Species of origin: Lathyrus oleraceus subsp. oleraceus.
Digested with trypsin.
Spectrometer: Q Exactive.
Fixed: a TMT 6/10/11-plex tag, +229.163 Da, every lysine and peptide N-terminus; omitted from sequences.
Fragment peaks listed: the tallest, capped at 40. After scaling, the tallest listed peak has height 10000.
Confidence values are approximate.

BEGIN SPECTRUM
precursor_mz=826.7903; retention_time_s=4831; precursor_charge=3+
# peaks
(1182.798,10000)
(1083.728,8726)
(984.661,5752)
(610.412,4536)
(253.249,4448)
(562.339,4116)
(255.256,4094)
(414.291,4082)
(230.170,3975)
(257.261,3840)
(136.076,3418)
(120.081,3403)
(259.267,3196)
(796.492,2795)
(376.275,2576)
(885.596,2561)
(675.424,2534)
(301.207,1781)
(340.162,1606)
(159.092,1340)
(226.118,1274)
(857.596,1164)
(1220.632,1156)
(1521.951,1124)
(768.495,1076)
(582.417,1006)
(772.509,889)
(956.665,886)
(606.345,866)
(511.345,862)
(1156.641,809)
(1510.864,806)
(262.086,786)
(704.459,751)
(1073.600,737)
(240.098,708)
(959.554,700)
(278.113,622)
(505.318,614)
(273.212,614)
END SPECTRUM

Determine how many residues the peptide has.
It has 17 residues.

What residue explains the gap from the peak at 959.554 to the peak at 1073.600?
Gap: 114.046 | Match: asparagine (N) | Residue mass: 114.043

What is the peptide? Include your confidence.
ALPVWYNM[+15.9949]VEQNLIGEK (99%)

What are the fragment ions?
376.275 is y1, 505.318 is y2, 562.339 is y3, 675.424 is y4, 301.207 is b1, 414.291 is b2, 511.345 is b3, 610.412 is b4, 796.492 is b5, 959.554 is b6, 1073.600 is b7, 1220.632 is b8, 1156.641 is b8-CH4SO, 273.212 is a1, 582.417 is a4, 768.495 is a5, 136.076 is Y immonium, 159.092 is W immonium, 230.170 is cleaved tag

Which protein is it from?
Aspartic proteinase (KIW84_030721, A0A9D4XQI1, Pisum sativum), residues 206 to 222 (not unique: other genes encoding it, 1).

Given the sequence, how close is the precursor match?
Using the theoretical m/z of 826.7871, one obtains an error of +3.9 ppm.

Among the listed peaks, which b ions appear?
b1, b2, b3, b4, b5, b6, b7 and b8.